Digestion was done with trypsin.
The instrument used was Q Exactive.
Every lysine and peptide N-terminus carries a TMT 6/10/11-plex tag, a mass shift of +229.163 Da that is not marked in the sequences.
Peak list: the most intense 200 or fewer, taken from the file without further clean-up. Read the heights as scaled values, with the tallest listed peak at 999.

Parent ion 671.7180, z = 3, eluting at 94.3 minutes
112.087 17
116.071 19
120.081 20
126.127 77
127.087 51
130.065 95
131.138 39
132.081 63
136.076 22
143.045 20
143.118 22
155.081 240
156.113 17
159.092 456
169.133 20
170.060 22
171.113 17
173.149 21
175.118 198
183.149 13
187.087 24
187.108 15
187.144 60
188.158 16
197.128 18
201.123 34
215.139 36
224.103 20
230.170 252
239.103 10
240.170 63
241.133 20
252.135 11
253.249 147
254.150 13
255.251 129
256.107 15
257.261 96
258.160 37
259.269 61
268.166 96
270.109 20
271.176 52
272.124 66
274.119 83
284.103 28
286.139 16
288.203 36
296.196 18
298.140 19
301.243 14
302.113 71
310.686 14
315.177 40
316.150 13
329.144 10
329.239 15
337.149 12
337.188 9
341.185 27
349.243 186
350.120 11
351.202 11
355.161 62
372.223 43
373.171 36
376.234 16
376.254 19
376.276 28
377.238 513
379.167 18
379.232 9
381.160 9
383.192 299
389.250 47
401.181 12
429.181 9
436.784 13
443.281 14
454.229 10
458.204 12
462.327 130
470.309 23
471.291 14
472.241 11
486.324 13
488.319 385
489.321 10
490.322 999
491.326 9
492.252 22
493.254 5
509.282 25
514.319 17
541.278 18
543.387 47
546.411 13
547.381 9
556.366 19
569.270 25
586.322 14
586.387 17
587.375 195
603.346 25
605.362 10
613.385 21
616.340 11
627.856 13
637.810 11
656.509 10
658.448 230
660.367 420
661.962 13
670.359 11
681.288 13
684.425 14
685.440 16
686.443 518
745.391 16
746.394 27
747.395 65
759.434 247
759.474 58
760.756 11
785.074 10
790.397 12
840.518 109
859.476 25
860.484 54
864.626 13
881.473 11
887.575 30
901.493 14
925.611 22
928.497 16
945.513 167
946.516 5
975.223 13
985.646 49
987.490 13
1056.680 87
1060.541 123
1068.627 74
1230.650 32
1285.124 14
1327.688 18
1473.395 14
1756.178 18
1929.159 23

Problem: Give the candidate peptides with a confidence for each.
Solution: FLPVPGIDWVGDVTIR (99%)

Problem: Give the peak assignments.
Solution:
* 112.09 = imm R-NH3
* 120.08 = imm F
* 126.13 = reporter
* 127.09 = internal-PG-CO
* 131.14 = reporter
* 143.12 = internal-GI-CO
* 155.08 = internal-PG
* 159.09 = imm W
* 169.13 = internal-PV-CO
* 171.11 = internal-GI
* 175.12 = y1
* 187.14 = internal-TI-CO
* 197.13 = internal-PV
* 201.12 = internal-VT
* 215.14 = internal-TI
* 230.17 = cleaved tag
* 254.15 = internal-VPG
* 268.17 = internal-PGI
* 271.18 = y2-NH3
* 272.12 = internal-VGD
* 274.12 = internal-DW-CO
* 286.14 = internal-GID
* 288.20 = y2
* 298.14 = internal-DVT-H2O
* 302.11 = internal-DW
* 316.15 = internal-DVT
* 349.24 = a1
* 351.20 = internal-PVPG
* 372.22 = y3-NH3
* 373.17 = internal-GDVT
* 377.24 = b1
* 383.19 = internal-PGID
* 389.25 = y3
* 401.18 = internal-DWV
* 458.20 = internal-DWVG
* 462.33 = a2
* 470.31 = y4-H2O
* 471.29 = y4-NH3
* 488.32 = y4
* 489.32 = y4+i
* 490.32 = b2
* 491.33 = b2+i
* 569.27 = internal-PGIDW
* 586.32 = y5-NH3
* 587.38 = b3
* 603.35 = y5
* 658.45 = a4
* 660.37 = y6
* 686.44 = b4
* 759.43 = y7
* 840.52 = b6
* 945.51 = y8
* 946.52 = y8+i
* 1060.54 = y9
* 1068.63 = b8
* 1230.65 = y11
* 1327.69 = y12